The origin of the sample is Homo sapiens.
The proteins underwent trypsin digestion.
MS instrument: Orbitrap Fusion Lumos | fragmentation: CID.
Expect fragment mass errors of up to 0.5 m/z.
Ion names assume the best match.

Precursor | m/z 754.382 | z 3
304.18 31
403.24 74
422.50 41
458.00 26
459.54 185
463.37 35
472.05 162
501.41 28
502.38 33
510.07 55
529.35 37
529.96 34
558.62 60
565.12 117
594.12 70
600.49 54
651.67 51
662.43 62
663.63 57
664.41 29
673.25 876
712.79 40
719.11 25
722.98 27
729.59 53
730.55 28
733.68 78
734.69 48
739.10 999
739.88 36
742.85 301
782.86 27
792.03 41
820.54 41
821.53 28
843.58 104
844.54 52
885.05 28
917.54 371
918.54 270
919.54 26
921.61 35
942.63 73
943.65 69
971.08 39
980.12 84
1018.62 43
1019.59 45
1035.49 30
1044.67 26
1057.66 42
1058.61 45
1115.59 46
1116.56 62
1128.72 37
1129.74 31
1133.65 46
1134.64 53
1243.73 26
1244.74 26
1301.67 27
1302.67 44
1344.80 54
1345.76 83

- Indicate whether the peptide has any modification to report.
  Yes, it has a TMT 6/10/11-plex tag on the N-terminus and carbamidomethylation on C15.

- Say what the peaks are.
  - 304.18: y2 +ER
- 403.24: y3 +V
- 502.38: y4 +V
- 662.43: y5 +C[Carbamidomethyl]
- 820.54: y7 +SA
- 917.54: y8 +P
- 459.54: y8 2+
- 1018.62: y9 +T
- 510.07: y9 2+
- 1133.65: y10 +D
- 501.41: b3 +[TMT6plex]-IAS
- 600.49: b4 +V
- 729.59: b5 +E
- 843.58: b6 +N
- 942.63: b7 +V
- 472.05: b7 2+
- 1057.66: b8 +D
- 1128.72: b9 +A
- 565.12: b9 2+
- 1243.73: b10 +D
- 1344.80: b11 +T
- 673.25: b11 2+
- 1115.59: y10-H2O
- 1116.56: y10-NH3
- 1301.67: y12-H2O
- 1302.67: y12-NH3
- 730.55: b5 M+1
- 844.54: b6 M+1
- 918.54: y8 M+1
- 1129.74: b9 M+1

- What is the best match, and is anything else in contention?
  [TMT6plex]-IASVENVDADTPSAC[Carbamidomethyl]VVER
Confidence: near certain

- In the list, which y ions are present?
  y2, y3, y4, y5, y7, y8, y9 and y10.

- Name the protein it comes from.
  Zinc finger and SCAN domain-containing protein 5A (ZSCAN5A, Q9BUG6), residues 261 to 279.

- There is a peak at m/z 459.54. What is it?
  At m/z 459.54: y8 2+, corresponding to the last 8 residues (PSACVVER), charge 2+.

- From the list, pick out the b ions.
  b3, b4, b5, b6, b7, b8, b9, b10 and b11.